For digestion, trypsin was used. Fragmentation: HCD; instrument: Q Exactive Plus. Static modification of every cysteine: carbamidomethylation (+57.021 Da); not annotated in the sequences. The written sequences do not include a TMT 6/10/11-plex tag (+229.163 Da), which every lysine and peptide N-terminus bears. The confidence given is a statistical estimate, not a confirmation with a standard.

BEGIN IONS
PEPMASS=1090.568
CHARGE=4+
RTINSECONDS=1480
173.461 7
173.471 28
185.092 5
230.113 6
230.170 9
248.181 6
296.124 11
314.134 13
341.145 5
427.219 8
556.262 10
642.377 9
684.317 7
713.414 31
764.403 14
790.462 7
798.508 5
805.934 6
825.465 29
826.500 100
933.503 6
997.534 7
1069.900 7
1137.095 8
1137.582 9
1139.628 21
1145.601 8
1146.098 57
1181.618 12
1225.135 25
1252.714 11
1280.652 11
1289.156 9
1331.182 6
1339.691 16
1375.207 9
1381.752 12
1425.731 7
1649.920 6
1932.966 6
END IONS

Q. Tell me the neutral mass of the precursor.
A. Using (m/z − 1.00728) × 4, the mass is 4358.243 Da.

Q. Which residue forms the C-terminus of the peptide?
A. Arginine [R].

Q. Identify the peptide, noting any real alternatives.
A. VGQQALPSEIEQTATQSAPAEQTDGQTTKDEEKR, 0.99

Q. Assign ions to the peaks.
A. 826.500 (b6), 1146.098 (y16++), 713.414 (b5), 825.465 (y10++), 1225.135 (y18++), 1139.628 (b9), 1339.691 (y20++), 764.403 (y16+++), 314.134 (internal PSE), 1181.618 (y17++), 1381.752 (b11), 1280.652 (y19-NH3++), 1252.714 (b10), 296.124 (internal PSE-H2O), 556.262 (internal PSEIE), 642.377 (b4), 230.170 (intact tag), 1289.156 (y19++), 1375.207 (y21++), 1137.582 (y16-NH3++), 427.219 (internal LPSE), 1137.095 (y16-H2O++), 684.317 (internal PSEIEQ), 1425.731 (y22++), 790.462 (y4), 997.534 (y13++), 230.113 (internal QT), 1331.182 (y20-NH3++), 1649.920 (y10), 933.503 (y12++), 798.508 (a6), 185.092 (internal PS)

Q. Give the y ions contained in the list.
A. y4, y10, y12, y13, y16, y17, y18, y19, y20, y21 and y22.

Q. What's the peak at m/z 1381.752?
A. The identity of the m/z 1381.752 peak is b11: the first 11 residues (VGQQALPSEIE), charge 1+.

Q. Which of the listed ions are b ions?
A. b4, b5, b6, b9, b10 and b11.

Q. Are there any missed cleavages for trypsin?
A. 2 missed: after K29 and K33.